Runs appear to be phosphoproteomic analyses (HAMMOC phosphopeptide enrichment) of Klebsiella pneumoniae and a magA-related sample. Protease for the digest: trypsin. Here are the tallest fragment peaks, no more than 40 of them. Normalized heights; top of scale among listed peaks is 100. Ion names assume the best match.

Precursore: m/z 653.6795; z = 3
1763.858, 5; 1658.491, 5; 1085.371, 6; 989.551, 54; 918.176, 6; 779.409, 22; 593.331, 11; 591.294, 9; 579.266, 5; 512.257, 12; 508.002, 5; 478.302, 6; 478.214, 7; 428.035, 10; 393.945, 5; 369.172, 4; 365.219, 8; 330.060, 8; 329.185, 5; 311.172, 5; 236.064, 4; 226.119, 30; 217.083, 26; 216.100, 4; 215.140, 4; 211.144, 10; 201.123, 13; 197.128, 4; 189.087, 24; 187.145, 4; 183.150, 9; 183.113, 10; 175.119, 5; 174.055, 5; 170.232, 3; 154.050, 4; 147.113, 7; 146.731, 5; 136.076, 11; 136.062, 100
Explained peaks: y1+ at 147.113 | y3++ at 183.113 | a2+ at 189.087 | y2-NH3+ at 201.123 | b2+ at 217.083 | internal LSQ-H2O at 311.172 | internal LSQ at 329.185 | y3+ at 365.219 | y4+ at 478.302 | y5+ at 593.331 | y6+ at 779.409 | y8+ at 989.551
Peptide: SELSQLSPQPLWDIFAK [very likely, 90%]
Elemental formula: C91H139N21O27 | Theoretical neutral mass: 1958.0149 Da | Precursor error: +0.9 ppm | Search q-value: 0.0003 | Order not fixed by the main ion series: S1-E2, L3-Q9, P10-L11, F15-A16